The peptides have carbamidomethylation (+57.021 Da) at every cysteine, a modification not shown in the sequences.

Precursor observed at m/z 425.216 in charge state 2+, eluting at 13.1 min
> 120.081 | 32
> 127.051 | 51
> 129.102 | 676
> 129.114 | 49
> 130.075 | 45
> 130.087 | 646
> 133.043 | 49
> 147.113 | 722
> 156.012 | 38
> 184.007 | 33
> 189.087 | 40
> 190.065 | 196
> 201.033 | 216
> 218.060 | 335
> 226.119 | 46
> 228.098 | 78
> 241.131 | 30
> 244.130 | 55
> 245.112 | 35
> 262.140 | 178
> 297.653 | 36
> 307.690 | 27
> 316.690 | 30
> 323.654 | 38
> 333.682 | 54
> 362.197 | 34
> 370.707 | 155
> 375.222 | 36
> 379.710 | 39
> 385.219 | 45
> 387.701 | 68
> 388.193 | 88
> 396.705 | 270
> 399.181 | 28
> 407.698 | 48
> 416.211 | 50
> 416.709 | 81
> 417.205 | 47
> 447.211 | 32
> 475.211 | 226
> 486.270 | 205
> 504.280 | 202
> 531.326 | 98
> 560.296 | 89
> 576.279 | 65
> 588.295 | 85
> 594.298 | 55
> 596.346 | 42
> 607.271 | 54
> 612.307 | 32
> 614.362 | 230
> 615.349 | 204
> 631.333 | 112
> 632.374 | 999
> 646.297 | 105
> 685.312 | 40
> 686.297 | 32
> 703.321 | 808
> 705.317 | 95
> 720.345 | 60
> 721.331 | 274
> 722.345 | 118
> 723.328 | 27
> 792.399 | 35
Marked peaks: 147.113 is y1 +K; 262.140 is y2 +D; 375.222 is y3 +L; 531.326 is y4 +R; 632.374 is y5 +T; 316.690 is y5 2+; 792.399 is y6 +C; 396.705 is y6 2+; 218.060 is b2 +GC; 475.211 is b4 +TR; 588.295 is b5 +L; 703.321 is b6 +D; 129.102 is y1-H2O; 130.087 is y1-NH3; 244.130 is y2-H2O; 245.112 is y2-NH3; 614.362 is y5-H2O; 615.349 is y5-NH3; 387.701 is y6-H2O 2+; 388.193 is y6-NH3 2+; 685.312 is b6-H2O; 686.297 is b6-NH3; 190.065 is a2; 447.211 is a4; 560.296 is a5; 416.211 is parent-H2O 2+; 385.219 is internal RLD; 486.270 is internal TRLD; 129.114 is immonium R; 133.043 is immonium C(cam)
Candidate peptides:
1) GCTRLDK | 0.99
Elemental formula: C33H60N12O12S; Calculated mass: 848.4174 Da; Share of listed intensity explained: 73%; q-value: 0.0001; Taxon: Dicentrarchus labrax; Observed mass: 848.417 Da; Stretches of unproven order: none

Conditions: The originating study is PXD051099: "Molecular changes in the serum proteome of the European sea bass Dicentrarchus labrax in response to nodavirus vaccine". The biological material was derived from Dicentrarchus labrax. Proteins were cut into peptides with trypsin. Spectrometer: Orbitrap Exploris 480.